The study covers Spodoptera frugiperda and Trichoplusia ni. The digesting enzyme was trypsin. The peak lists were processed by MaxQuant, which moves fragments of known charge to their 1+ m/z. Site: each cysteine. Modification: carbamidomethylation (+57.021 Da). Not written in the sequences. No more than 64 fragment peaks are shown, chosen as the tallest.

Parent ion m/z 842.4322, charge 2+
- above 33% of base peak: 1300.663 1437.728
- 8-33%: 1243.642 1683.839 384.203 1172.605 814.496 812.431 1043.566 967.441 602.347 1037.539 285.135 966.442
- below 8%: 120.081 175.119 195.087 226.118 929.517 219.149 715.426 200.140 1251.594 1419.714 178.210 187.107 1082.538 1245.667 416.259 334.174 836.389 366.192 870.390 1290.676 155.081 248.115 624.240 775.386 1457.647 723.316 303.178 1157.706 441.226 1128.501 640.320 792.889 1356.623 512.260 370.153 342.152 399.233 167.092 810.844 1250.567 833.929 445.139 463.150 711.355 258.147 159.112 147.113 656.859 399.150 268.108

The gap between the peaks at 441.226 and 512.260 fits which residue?
The interval measures 71.034 and matches alanine (A), residue mass 71.037.

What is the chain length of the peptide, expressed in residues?
It has 14 residues.

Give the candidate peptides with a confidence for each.
#1 VFHGAENDVIWLQR	0.99

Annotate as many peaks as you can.
F immonium 120.081; HG-CO internal 167.092; y1+ 175.119; HG internal 195.087; a2+ 219.149; FH internal 285.135; y2+ 303.178; b3-H2O+ 366.192; b3+ 384.203; y3-NH3+ 399.233; y3+ 416.259; b4+ 441.226; b5+ 512.260; y4+ 602.347; y5+ 715.426; y13++ 792.889; y6+ 814.496; prec-NH3++ 833.929; y7+ 929.517; y8+ 1043.566; b10+ 1082.538; y9+ 1172.605; y10+ 1243.642; b11-NH3+ 1251.594; y11+ 1300.663; y12-H2O+ 1419.714; y12+ 1437.728

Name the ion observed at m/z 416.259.
Peak m/z 416.259 -> y3+: the last 3 residues (LQR), charge 1+.

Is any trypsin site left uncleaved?
Missed sites: 0.

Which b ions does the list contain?
b3, b4, b5 and b10.